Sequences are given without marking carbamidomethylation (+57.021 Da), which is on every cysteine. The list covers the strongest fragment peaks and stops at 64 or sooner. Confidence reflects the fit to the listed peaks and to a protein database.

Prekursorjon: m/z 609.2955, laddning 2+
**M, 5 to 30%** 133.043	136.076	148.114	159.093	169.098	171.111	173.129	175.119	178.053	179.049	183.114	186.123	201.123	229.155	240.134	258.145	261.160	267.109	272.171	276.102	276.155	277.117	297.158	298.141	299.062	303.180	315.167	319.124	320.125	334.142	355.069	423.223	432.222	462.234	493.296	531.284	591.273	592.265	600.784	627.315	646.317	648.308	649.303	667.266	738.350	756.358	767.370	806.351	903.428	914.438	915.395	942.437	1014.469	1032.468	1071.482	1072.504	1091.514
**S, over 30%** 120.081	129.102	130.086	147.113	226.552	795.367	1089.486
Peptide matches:
- KGEFEGFFEK (99%)
Modified residues: none
Formula: C58H80N12O17
Calculated monoisotopic mass: 1216.5764 Da
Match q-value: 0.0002
Species: Fervidobacterium changbaicum
Stretches of unproven order: none
Explained peaks: 120.081 is immonium F | 129.102 is y1-18 | 130.086 is y1-17 | 147.113 is y1 | 169.098 is b2-17 | 186.123 is b2 | 258.145 is y2-18 | 276.155 is y2 | 277.117 is int. EF | 297.158 is b3-18 | 298.141 is b3-17 | 315.167 is b3 | 334.142 is int. GEF | 423.223 is y3 | 462.234 is b4 | 591.273 is b5 | 600.784 is parent-17^2 | 627.315 is y5 | 648.308 is b6 | 738.350 is y6-18 | 756.358 is y6 | 767.370 is a7 | 795.367 is b7 | 903.428 is y7 | 914.438 is a8 | 942.437 is b8 | 1014.469 is y8-18 | 1032.468 is y8 | 1071.482 is b9 | 1089.486 is y9

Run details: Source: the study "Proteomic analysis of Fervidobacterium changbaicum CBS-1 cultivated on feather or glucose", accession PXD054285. Sample: Fervidobacterium changbaicum. Proteolysis: trypsin. Acquisition was done on Orbitrap Exploris 480.